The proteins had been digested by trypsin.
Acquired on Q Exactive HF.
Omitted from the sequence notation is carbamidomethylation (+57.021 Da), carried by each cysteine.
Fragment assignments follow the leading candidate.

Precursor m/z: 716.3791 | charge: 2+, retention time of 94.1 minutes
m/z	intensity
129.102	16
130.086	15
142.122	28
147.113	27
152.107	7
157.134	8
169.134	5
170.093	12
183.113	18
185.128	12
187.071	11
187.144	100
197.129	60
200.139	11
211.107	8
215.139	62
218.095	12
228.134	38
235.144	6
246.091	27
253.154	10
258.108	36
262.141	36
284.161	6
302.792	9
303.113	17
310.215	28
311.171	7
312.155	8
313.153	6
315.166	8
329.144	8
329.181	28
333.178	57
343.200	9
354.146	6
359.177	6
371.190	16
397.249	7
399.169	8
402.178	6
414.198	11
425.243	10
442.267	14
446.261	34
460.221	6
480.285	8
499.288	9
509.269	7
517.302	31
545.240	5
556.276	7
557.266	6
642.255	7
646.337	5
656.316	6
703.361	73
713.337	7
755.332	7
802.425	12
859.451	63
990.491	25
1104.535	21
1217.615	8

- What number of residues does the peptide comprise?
  The peptide has 14 residues.

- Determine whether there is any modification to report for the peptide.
  The answer is no.

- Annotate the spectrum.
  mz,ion
147.11,y1
262.14,y2
333.18,y3
446.26,y4
517.30,y5
646.34,y6
703.36,y7
802.43,y8
859.45,y9
990.49,y10
1104.54,y11
1217.62,y12
215.14,b2
442.27,b4
129.10,y1-H2O
130.09,y1-NH3
315.17,y3-H2O
499.29,y5-H2O
197.13,b2-H2O
310.22,b3-H2O
425.24,b4-NH3
556.28,b5-NH3
187.14,a2
157.13,AI-CO internal
185.13,AI internal
187.07,GE internal
200.14,LN-CO internal
218.10,NM-CO internal
228.13,LN internal
246.09,NM internal
258.11,GEA internal
303.11,NMG internal
311.17,TLN-H2O internal
329.18,TLN internal
359.18,LNM internal
371.19,GEAI internal
402.18,NMGV internal
460.22,TLNM internal

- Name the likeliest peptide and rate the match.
  ITLNMGVGEAIADK
Confidence: 99%

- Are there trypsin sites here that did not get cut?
  No missed sites.

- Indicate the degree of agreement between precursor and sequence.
  A theoretical m/z of 716.3792 puts the error at -0.2 ppm.